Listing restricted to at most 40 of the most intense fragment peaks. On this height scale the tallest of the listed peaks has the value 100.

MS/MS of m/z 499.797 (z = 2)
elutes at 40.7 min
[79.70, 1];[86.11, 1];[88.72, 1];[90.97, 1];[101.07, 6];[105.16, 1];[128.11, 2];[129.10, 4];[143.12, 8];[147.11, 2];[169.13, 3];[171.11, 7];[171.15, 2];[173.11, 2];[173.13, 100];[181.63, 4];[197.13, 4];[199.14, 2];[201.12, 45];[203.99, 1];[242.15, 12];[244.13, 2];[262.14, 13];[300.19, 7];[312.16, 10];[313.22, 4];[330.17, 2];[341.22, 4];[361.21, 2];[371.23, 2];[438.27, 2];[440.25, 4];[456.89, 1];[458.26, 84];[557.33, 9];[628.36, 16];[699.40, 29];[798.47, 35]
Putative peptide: TVVAAVPVDK, 99%
PTMs: none; Molecular formula: C45H79N11O14; Intensity explained: 93%; Backbone bonds with an ion: 8 of 9; Observed mass: 997.579 Da
Annotation:
* 173.13 = a2
* 458.26 = y4
* 201.12 = b2
* 798.47 = y8
* 699.40 = y7
* 628.36 = y6
* 262.14 = y2
* 242.15 = int. VAA
* 312.16 = int. PVD
* 557.33 = y5
* 143.12 = int. VA-CO
* 300.19 = b3
* 171.11 = int. VA
* 197.13 = int. VP
* 341.22 = int. VVAA
* 440.25 = y4-H2O
* 129.10 = y1-H2O
* 169.13 = int. VP-CO
* 171.15 = int. VV-CO
* 199.14 = int. VV
* 361.21 = y3
* 244.13 = y2-H2O
* 147.11 = y1
* 371.23 = b4

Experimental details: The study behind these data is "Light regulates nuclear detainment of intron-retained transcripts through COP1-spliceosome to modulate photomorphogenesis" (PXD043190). Species: Arabidopsis thaliana. Recorded for this sample: genotype: DCS2 overexpression (YFP tag); treatment: immunoprecipitation bait DCS2 (YFP tag). The protease used was trypsin. Tandem mass spectra were obtained on Orbitrap Fusion by means of HCD fragmentation.